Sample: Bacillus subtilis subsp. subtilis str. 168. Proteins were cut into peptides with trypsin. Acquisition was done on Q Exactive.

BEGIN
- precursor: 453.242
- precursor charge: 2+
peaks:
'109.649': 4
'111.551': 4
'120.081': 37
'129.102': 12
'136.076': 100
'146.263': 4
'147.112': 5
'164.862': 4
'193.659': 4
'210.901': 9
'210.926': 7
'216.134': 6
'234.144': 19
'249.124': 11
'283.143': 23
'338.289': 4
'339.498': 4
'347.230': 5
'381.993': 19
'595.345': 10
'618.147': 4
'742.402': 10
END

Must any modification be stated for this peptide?
No, none.

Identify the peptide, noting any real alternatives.
YFTFLSK
ID confidence: near certain

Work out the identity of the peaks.
136.08	immonium Y
120.08	immonium F
283.14	a2
234.14	y2
129.10	y1-H2O
249.12	int FT
595.35	y5
742.40	y6
216.13	y2-H2O
347.23	y3
147.11	y1